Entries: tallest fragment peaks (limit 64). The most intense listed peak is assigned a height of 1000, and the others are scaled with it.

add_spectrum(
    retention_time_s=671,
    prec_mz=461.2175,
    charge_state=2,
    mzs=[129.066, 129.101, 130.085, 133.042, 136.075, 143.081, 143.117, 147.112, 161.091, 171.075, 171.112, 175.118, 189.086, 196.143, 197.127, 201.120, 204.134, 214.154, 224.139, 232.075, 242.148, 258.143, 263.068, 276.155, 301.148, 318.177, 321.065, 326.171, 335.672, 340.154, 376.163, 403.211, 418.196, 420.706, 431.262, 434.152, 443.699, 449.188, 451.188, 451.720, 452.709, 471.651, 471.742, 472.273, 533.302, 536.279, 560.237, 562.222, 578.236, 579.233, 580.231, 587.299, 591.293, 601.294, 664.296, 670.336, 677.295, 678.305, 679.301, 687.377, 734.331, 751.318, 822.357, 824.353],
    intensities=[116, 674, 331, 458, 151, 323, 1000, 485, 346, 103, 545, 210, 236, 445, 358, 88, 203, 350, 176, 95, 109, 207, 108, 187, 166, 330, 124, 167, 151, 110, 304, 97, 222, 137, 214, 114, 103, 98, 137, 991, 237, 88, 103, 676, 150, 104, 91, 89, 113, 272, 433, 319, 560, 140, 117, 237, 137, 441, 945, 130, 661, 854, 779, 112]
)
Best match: VAC[Carbamidomethyl]C[Carbamidomethyl]INGK
P(correct): 99%
Also possible: none in contention
Mods: carbamidomethylation on C3 and carbamidomethylation on C4; Molecular formula: C36H64N12O12S2; Theoretical neutral mass: 920.4208 Da; Precursor mass error: -0.4 ppm; Explained intensity: 39%; Cleavages seen: 7 of 7; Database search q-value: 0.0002; Taxon: Caenorhabditis elegans; Observed mass: 920.420 Da; Residues whose order the peaks leave open: none
Explained peaks: 129.101 is y_1-H2O | 130.085 is y_1-NH3 | 133.042 is imm. C(cam) | 143.117 is a_2 | 147.112 is y_1 | 171.112 is b_2 | 204.134 is y_2 | 301.148 is y_3-NH3 | 318.177 is y_3 | 376.163 is y_6^2+ | 431.262 is y_4 | 434.152 is internal-C[Carbamidomethyl]C[Carbamidomethyl]I | 452.709 is p-NH3^2+ | 591.293 is y_5 | 751.318 is y_6 | 822.357 is y_7

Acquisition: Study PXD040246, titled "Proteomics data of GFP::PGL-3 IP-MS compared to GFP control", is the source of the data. Sample from Caenorhabditis elegans. Sample details: material: embryos; treatment: heat stress (26 °C); extract: GFP-Trap immunoprecipitation. Digestion: trypsin. Acquired on Orbitrap Exploris 480 with HCD.